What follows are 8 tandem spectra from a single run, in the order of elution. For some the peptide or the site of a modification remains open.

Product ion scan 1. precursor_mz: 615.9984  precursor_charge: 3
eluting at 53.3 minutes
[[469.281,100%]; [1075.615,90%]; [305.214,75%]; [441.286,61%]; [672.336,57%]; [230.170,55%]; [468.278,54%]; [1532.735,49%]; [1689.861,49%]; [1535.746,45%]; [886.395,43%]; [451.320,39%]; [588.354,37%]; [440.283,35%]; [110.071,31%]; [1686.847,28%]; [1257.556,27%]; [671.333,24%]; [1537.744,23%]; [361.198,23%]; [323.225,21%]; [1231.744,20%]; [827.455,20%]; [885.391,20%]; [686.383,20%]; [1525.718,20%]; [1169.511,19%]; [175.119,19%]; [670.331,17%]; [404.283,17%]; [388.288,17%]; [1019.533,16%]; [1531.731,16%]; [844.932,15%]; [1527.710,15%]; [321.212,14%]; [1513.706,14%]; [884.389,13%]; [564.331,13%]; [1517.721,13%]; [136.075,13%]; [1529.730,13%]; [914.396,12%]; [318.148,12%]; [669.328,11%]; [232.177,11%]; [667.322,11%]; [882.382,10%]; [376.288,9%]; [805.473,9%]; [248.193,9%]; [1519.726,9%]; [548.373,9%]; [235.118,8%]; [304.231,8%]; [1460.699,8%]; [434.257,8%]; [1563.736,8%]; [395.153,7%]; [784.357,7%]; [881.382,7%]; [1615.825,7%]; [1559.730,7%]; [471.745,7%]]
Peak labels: 451.320 -> y1 +K(+304.21) | 805.473 -> y5 | 471.745 -> y6^2+ +D(+21.98) | 404.283 -> b1 +(+304.21)-V | 669.328 -> y10-H2O^2+ | 376.288 -> a1 | 305.214 -> whole tag
Hits:
* (+304.21)-VSQGVEDGPEAK(+304.21) plus a sodium ion in place of a proton (+21.982 Da), site not determined (very weak, 35%)

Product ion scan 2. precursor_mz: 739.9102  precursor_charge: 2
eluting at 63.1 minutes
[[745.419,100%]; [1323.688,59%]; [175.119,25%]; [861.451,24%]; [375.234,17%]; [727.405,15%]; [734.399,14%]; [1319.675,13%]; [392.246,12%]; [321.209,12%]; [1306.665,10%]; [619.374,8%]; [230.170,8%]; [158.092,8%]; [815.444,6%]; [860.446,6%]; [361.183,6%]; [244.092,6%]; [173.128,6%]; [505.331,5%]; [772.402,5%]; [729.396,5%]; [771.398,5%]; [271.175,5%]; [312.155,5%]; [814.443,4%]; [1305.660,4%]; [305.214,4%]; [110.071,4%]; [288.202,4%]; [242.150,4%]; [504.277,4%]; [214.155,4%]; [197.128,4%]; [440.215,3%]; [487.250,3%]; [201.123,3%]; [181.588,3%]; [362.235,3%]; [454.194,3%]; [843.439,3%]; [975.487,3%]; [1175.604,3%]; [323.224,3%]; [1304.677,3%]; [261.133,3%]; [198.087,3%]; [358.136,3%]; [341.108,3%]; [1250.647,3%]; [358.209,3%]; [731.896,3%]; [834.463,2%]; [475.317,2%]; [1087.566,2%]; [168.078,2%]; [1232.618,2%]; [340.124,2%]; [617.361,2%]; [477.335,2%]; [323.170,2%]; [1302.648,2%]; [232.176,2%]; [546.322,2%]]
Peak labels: 175.119 -> y1 +R | 288.202 -> y2 +I | 375.234 -> y3 +S | 504.277 -> y4 +E | 617.361 -> y5 +I | 745.419 -> y6 +Q | 860.446 -> y7 +N(+0.98) | 1087.566 -> y9 +LN | 392.246 -> b1 +(+304.21)-S | 505.331 -> b2 +L | 619.374 -> b3 +N | 734.399 -> b4 +N(+0.98) | 158.092 -> y1-NH3 | 271.175 -> y2-NH3 | 358.209 -> y3-NH3 | 487.250 -> y4-NH3 | 727.405 -> y6-H2O | 477.335 -> a2 | 173.128 -> internal SI-CO | 201.123 -> internal SI | 214.155 -> internal QI-CO | 242.150 -> internal QI | 244.092 -> internal N(+0.98)Q | 358.136 -> internal NN(+0.98)Q | 305.214 -> whole tag
Hits:
* (+304.21)-SLNN(+0.98)QIESIR (very strong, 99%)

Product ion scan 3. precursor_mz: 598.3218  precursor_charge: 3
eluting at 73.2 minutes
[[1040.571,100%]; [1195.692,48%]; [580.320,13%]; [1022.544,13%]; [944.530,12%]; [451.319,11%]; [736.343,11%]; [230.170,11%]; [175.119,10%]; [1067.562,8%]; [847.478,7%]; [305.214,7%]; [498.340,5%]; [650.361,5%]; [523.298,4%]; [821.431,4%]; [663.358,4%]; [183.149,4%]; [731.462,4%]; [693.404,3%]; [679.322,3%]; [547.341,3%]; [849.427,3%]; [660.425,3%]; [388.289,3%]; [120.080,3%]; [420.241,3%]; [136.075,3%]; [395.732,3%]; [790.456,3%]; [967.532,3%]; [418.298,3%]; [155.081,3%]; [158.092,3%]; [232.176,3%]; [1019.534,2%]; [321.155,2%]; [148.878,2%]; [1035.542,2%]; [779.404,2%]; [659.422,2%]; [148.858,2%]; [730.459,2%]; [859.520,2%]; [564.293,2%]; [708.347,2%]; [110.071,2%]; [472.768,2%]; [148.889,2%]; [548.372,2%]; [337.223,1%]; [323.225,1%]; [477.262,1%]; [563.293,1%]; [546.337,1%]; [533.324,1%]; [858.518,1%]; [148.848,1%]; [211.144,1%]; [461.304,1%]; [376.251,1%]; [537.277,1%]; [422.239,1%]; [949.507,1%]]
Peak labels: 175.119 -> y1 +R | 523.298 -> y5 | 580.320 -> y6 +G | 693.404 -> y7 +I | 790.456 -> y8 +P | 395.732 -> y8^2+ | 847.478 -> y9 +G | 944.530 -> y10 +P | 472.768 -> y10^2+ | 420.241 -> b1 +(+304.21)-D | 477.262 -> b2 +G | 564.293 -> b3 +S | 679.322 -> b4 +N(+0.98) | 736.343 -> b5 +G | 849.427 -> b6 +I | 158.092 -> y1-NH3 | 563.293 -> y6-NH3 | 708.347 -> a5 | 821.431 -> a6 | 155.081 -> internal PG | 183.149 -> internal IP-CO | 211.144 -> internal IP | 422.239 -> internal PGPIG | 305.214 -> whole tag
Hits:
* (+304.21)-DGSN(+0.98)GIPGPIGPPGPR (very strong, 99%)

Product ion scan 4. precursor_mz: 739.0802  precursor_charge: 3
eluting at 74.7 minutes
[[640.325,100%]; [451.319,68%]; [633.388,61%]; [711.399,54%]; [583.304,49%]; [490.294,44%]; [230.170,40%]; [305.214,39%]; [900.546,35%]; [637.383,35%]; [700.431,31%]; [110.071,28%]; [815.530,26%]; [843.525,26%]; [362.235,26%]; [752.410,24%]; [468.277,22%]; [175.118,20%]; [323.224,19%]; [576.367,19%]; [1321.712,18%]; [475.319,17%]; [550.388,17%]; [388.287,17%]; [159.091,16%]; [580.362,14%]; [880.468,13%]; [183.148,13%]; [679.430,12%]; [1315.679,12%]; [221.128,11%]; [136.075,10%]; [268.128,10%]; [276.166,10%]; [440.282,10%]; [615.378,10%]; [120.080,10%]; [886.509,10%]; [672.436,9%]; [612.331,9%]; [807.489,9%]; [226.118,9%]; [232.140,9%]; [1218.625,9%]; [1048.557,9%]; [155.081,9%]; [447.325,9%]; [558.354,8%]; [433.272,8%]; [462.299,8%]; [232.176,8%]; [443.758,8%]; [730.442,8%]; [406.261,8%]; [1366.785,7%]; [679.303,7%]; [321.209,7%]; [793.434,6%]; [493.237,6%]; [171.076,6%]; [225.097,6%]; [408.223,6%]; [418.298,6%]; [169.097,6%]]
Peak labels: no assignments
Hits: unidentified

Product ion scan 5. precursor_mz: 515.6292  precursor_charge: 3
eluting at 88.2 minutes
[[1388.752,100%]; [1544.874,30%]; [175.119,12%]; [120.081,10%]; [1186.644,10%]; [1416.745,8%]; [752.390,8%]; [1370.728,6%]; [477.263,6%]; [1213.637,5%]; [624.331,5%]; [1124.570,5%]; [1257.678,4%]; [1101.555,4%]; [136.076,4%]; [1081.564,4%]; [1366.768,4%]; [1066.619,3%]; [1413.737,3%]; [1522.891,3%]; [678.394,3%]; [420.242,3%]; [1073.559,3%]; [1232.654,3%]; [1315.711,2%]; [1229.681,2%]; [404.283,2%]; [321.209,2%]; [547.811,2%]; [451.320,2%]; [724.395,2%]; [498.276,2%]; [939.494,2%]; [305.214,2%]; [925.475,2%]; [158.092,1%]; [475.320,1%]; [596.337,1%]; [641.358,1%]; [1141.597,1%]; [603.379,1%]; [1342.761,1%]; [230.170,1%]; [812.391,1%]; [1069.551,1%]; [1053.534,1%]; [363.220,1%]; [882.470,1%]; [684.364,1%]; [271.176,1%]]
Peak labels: 175.119 -> y1 +R | 678.394 -> y5 | 1141.597 -> y9 | 404.283 -> b1 +(+304.21)-V | 475.320 -> b2 +A | 603.379 -> b3 +Q | 1257.678 -> b8 | 158.092 -> y1-NH3 | 271.176 -> y2-NH3 | 812.391 -> y6-NH3 | 925.475 -> y7-NH3 | 1053.534 -> y8-NH3 | 1124.570 -> y9-NH3 | 1229.681 -> a8 | 1544.874 -> precursor | 136.076 -> Imm-Y | 305.214 -> whole tag
Hits:
* (+304.21)-VAQLEQVYIR + a sodium ion in place of a proton (+21.982 Da) (site open) (weak, 40%)

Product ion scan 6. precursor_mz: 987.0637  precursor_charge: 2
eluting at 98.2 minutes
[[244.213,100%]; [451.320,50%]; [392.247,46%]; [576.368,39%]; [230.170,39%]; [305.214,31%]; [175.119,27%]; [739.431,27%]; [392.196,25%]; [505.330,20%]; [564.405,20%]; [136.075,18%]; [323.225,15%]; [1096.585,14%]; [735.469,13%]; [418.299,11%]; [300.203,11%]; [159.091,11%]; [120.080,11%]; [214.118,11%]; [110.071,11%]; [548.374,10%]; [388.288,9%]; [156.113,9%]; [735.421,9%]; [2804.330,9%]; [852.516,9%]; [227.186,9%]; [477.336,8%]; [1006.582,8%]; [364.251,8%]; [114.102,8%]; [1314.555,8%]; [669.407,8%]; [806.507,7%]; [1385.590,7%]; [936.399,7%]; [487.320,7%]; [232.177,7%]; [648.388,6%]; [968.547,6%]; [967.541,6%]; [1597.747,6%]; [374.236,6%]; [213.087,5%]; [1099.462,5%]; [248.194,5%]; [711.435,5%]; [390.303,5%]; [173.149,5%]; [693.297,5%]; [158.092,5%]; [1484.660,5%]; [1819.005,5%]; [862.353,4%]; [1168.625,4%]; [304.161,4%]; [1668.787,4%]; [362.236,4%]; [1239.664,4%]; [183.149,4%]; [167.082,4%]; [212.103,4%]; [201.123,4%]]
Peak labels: 451.320 -> y1 +K(+304.21) | 564.405 -> y2 +L | 735.469 -> y4 +GN | 806.507 -> y5 +A | 1006.582 -> y7 +EA | 392.247 -> b1 +(+304.21)-S | 505.330 -> b2 +I | 576.368 -> b3 +A | 739.431 -> b4 +Y | 852.516 -> b5 +L | 967.541 -> b6 +D | 1096.585 -> b7 +E | 487.320 -> b2-H2O | 364.251 -> a1 | 477.336 -> a2 | 548.374 -> a3 | 711.435 -> a4 | 136.075 -> Imm-Y | 305.214 -> whole tag | 968.547 -> b6 isotope
Hits:
* (+304.21)-SIAYLDEAAGNLK(+304.21) (very strong, 99%)

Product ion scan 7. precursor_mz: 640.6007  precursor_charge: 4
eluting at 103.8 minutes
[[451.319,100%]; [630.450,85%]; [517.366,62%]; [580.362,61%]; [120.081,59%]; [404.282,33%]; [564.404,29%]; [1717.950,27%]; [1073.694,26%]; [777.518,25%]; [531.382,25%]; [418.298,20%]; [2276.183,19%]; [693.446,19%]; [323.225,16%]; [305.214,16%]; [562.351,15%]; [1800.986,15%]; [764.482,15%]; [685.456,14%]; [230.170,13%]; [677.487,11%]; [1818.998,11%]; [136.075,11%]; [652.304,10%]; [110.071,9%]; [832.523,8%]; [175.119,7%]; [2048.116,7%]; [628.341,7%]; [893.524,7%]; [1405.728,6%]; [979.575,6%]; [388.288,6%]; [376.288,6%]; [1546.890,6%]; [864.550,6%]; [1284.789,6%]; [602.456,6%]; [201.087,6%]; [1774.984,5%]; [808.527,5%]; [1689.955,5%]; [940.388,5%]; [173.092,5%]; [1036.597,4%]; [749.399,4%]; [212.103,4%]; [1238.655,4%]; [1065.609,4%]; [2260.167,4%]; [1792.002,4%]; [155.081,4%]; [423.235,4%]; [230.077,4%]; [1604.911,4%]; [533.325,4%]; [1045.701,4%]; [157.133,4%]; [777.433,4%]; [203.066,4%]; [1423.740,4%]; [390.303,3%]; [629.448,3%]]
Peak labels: 451.319 -> y1 +K(+304.21) | 580.362 -> y2 +E | 693.446 -> y3 +I | 764.482 -> y4 +A | 893.524 -> y5 +E | 1065.609 -> y7 +TA | 404.282 -> b1 +(+304.21)-V | 517.366 -> b2 +L | 630.450 -> b3 +L | 777.518 -> b4 +F | 864.550 -> b5 +S | 979.575 -> b6 +D | 1036.597 -> b7 +G | 1238.655 -> b9 +N(+0.98)S | 1423.740 -> b11 +QG | 562.351 -> y2-H2O | 1405.728 -> b11-H2O | 376.288 -> a1 | 602.456 -> a3 | 155.081 -> internal AT-H2O | 173.092 -> internal AT | 201.087 -> internal AE | 203.066 -> internal SD | 120.081 -> Imm-F | 305.214 -> whole tag
Hits:
* (+304.21)-VLLFSDGN(+0.98)SQGATAEAIEK(+304.21) (strong, 95%)

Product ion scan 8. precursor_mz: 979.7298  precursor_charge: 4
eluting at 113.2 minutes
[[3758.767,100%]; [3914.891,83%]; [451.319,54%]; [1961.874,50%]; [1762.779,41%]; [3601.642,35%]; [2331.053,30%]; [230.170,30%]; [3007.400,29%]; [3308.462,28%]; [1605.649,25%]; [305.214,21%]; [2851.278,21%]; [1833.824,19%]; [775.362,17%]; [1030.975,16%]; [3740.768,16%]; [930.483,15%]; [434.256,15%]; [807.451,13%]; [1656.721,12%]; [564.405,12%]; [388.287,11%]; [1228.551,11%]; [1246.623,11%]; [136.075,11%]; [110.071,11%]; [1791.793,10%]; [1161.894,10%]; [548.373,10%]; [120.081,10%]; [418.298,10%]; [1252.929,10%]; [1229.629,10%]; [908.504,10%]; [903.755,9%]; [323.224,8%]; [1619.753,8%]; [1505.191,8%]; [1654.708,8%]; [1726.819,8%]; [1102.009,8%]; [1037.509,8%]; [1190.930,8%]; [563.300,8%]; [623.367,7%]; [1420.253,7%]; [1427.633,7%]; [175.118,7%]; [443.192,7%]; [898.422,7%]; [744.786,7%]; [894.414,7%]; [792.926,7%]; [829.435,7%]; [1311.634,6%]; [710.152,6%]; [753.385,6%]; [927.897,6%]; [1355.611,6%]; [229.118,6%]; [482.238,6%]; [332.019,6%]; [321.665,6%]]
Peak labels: 451.319 -> y1 +K(+304.21) | 623.367 -> y3 +GD | 807.451 -> y5 +PS | 908.504 -> y6 +T | 1229.629 -> y9 +IAD(+21.98) | 792.926 -> y12^2+ +ILE | 1037.509 -> y26^3+ | 434.256 -> b1 +(+304.21)-E | 563.300 -> b2 +E | 1762.779 -> b13 | 1833.824 -> b14 +A | 1961.874 -> b15 +Q | 1030.975 -> b16^2+ +V | 1102.009 -> b18^2+ +AA | 443.192 -> internal DQAQ | 305.214 -> whole tag
Hits:
* (+304.21)-EEGGENRDQAQEDAQVAAEILEIADTPSGDK(+304.21) with a sodium ion in place of a proton (+21.982 Da); the site is not settled (weak, 40%)

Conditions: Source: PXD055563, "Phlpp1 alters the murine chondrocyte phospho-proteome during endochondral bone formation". Origin (species): Mus musculus. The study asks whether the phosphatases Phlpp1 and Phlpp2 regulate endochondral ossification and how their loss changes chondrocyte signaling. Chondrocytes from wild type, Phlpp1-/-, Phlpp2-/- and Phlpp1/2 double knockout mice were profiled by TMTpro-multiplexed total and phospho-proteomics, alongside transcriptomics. Sample details: material: chondrocytes; extract: total protein (unenriched); fraction: 06. Cleaved with trypsin. MS instrument: Orbitrap Fusion Lumos.